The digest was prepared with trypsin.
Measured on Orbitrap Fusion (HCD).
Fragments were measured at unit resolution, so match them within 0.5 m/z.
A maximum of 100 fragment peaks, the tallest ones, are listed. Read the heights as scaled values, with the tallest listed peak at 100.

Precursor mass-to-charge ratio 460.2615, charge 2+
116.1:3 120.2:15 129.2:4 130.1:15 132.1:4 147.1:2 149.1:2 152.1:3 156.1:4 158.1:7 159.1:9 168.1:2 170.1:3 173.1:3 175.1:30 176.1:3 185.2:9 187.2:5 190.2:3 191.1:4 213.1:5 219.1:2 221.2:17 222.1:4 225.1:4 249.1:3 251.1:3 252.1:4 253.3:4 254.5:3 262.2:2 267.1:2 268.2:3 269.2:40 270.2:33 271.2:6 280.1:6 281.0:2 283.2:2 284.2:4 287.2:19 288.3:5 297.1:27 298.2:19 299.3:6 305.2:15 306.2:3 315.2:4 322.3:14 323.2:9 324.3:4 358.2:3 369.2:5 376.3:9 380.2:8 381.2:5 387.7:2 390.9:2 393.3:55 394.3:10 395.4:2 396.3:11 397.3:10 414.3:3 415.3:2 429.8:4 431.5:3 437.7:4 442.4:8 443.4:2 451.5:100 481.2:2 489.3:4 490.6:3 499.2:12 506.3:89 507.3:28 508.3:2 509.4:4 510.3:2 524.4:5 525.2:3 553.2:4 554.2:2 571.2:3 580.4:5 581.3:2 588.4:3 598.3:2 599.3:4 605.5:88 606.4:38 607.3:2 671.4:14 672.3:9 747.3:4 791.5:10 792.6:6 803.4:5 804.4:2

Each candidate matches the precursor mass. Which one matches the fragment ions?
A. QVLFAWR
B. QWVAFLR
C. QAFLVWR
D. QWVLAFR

Candidate D.

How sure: secure, 99%
Fragment matches:
  451.5 parent-H2O(2+)
  506.3 y4
  605.5 y5
  393.3 y3
  606.4 y5 iso1
  175.1 y1
  507.3 y4 iso1
  297.1 b2-H2O
  287.2 a2
  120.2 imm(F)
  305.2 y2-NH3
  322.3 y2
  396.3 b3-H2O
  394.3 y3 iso1
  791.5 y6
  159.1 imm(W)
  376.3 y3-NH3
  158.1 y1-NH3
  792.6 y6 iso1
  580.4 b5-H2O
  315.2 b2
  489.3 y4-NH3
  509.4 b4-H2O
  414.3 b3
  588.4 y5-NH3
  598.3 b5